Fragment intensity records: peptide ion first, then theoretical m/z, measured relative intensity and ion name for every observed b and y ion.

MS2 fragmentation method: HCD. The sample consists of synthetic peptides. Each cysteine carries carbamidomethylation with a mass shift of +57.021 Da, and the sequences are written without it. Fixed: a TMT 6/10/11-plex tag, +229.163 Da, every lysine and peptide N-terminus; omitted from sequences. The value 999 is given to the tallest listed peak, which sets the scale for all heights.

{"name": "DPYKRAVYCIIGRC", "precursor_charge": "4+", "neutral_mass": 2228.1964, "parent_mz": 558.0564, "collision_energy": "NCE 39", "ions": [[179.048, 190, "y1"], [335.150, 20, "y2"], [345.197, 969, "b1"], [373.562, 50, "b5(3+)"], [392.171, 180, "y3"], [397.241, 10, "b6(3+)"], [430.264, 20, "b7(3+)"], [442.250, 70, "b2"], [481.789, 90, "b4(2+)"], [484.619, 60, "b8(3+)"], [505.255, 290, "y4"], [537.962, 180, "b9(3+)"], [575.657, 619, "b10(3+)"], [605.313, 20, "b3"], [613.352, 60, "b11(3+)"], [618.339, 170, "y5"], [629.009, 999, "y13(3+)"], [632.359, 70, "b12(3+)"], [778.370, 130, "y6"], [806.440, 50, "b9(2+)"], [862.982, 20, "b10(2+)"], [941.433, 90, "y7"], [1040.502, 30, "y8"], [1111.539, 40, "y9"]]}

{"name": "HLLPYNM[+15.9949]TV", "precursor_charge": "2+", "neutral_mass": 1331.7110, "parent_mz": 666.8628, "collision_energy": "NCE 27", "ions": [[219.134, 80, "y2"], [345.729, 20, "b4(2+)"], [366.169, 60, "y3"], [367.229, 50, "b1"], [427.260, 30, "b5(2+)"], [480.212, 40, "y4"], [480.313, 160, "b2"], [484.282, 270, "b6(2+)"], [557.799, 460, "b7(2+)"], [593.397, 999, "b3"], [608.323, 150, "b8(2+)"], [690.450, 20, "b4"], [740.328, 320, "y6"], [853.513, 120, "b5"], [967.556, 120, "b6"], [1114.592, 30, "b7"]]}

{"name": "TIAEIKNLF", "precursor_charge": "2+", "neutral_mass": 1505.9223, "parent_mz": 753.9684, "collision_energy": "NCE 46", "ions": [[331.218, 639, "b1"], [444.302, 410, "b2"], [515.339, 470, "b3"], [557.865, 50, "b6(2+)"], [614.887, 70, "b7(2+)"], [644.382, 999, "b4"], [671.429, 50, "b8(2+)"], [750.471, 160, "y4"], [757.466, 230, "b5"], [863.555, 60, "y5"], [992.598, 30, "y6"], [1063.635, 40, "y7"], [1176.719, 20, "y8"]]}

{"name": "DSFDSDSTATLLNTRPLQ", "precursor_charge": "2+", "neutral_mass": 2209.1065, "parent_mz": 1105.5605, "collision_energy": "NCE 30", "ions": [[147.076, 90, "y1"], [260.160, 30, "y2"], [345.197, 589, "b1"], [357.213, 300, "y3"], [432.229, 210, "b2"], [513.314, 60, "y4"], [579.298, 150, "b3"], [614.362, 90, "y5"], [694.325, 999, "b4"], [728.405, 160, "y6"], [781.357, 70, "b5"], [841.489, 130, "y7"], [896.383, 619, "b6"], [927.458, 360, "b15(2+)"], [954.573, 90, "y8"], [975.984, 20, "b16(2+)"], [983.416, 70, "b7"], [1032.526, 260, "b17(2+)"], [1055.621, 110, "y9"], [1084.463, 70, "b8"], [1126.658, 90, "y10"], [1155.500, 90, "b9"], [1227.706, 50, "y11"], [1256.548, 90, "b10"], [1314.738, 370, "y12"], [1369.632, 70, "b11"], [1429.765, 40, "y13"], [1482.716, 60, "b12"], [1516.797, 300, "y14"], [1596.759, 30, "b13"], [1631.823, 50, "y15"], [1697.807, 10, "b14"], [1778.892, 20, "y16"], [1865.924, 40, "y17"]]}

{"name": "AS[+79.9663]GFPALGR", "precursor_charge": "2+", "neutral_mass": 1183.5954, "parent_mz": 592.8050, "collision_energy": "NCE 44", "ions": [[175.119, 999, "y1"], [232.140, 280, "y2"], [257.161, 10, "y5(2+)"], [301.207, 509, "b1"], [345.224, 120, "y3"], [416.262, 70, "y4"], [468.206, 40, "b2"], [513.314, 559, "y5"], [525.227, 30, "b3"], [660.383, 70, "y6"], [672.296, 250, "b4"], [717.404, 220, "y7"], [840.385, 40, "b6"]]}

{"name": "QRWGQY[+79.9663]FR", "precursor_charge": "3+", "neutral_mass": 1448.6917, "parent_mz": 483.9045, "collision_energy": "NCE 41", "ions": [[120.081, 769, "Imm-F"], [175.119, 819, "y1"], [257.669, 380, "b2(2+)"], [322.187, 250, "y2"], [350.708, 40, "b3(2+)"], [358.229, 430, "b1"], [379.219, 140, "b4(2+)"], [443.248, 999, "b5(2+)"], [514.330, 70, "b2"], [546.742, 50, "y7(2+)"], [564.763, 200, "b6(2+)"], [565.217, 290, "y3"], [638.297, 100, "b7(2+)"], [693.276, 110, "y4"], [750.297, 509, "y5"], [757.431, 40, "b4"], [885.489, 40, "b5"], [936.376, 160, "y6"]]}

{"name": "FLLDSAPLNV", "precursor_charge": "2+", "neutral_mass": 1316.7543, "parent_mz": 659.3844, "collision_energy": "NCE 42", "ions": [[118.086, 30, "y1"], [232.129, 230, "y2"], [345.213, 20, "y3"], [377.239, 440, "b1"], [442.266, 70, "y4"], [490.323, 559, "b2"], [603.407, 310, "b3"], [718.434, 999, "b4"], [805.466, 749, "b5"], [876.503, 430, "b6"], [973.556, 30, "b7"], [1086.640, 10, "b8"]]}